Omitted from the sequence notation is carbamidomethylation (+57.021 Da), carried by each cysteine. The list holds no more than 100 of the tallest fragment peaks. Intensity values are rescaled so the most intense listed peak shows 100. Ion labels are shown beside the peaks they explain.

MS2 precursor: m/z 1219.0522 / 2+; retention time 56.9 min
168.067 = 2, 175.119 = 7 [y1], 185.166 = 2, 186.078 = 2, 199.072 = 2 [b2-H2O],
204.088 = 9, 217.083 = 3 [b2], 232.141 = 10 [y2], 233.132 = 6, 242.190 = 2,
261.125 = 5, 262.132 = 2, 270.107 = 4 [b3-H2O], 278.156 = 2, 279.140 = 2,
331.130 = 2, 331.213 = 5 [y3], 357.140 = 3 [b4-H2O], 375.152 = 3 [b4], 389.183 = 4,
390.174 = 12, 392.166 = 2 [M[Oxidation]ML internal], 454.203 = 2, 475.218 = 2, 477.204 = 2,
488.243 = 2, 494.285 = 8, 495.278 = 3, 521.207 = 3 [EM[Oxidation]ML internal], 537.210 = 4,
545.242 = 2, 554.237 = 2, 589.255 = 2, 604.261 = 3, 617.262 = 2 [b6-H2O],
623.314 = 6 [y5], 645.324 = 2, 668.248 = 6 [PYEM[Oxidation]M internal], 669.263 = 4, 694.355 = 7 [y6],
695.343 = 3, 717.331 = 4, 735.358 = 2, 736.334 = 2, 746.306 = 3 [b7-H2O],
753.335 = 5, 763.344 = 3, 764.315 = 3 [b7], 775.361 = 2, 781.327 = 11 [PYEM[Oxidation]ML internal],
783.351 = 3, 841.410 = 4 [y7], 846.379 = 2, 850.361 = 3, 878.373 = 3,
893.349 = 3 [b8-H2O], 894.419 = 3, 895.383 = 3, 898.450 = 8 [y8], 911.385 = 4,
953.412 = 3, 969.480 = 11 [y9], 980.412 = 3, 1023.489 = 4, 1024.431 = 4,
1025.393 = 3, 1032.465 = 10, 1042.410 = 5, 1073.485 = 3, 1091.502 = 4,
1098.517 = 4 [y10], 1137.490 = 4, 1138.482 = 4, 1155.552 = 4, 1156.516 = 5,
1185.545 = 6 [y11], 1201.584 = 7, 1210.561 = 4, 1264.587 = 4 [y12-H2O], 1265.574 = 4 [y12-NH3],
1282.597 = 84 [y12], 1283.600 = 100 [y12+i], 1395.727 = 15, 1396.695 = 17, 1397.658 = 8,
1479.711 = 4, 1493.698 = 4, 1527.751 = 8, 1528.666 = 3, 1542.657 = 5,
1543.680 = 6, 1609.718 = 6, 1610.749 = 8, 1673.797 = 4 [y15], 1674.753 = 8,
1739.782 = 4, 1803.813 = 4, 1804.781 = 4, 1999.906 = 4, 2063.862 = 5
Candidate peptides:
#1 DTASPYEM[Oxidation]MLPSEAGFAEYVGR (prob. 0.70)
#2 DTASPYEMM[Oxidation]LPSEAGFAEYVGR (prob. 0.30)
The peaks do not settle the modification site.
From protein: Thiosulfate sulfurtransferase (TST, Q16762)
Taxon: Homo sapiens
Observed mass: 2436.090 Da

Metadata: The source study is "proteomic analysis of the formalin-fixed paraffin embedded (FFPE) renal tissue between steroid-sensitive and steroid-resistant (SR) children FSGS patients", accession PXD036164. Species of origin: Homo sapiens. Sample conditions: material: kidney biopsy, formalin-fixed paraffin-embedded; clinical group: focal segmental glomerulosclerosis (children). Enzymatic digestion was performed using trypsin. Spectra were acquired by HCD fragmentation; the instrument was Q Exactive HF.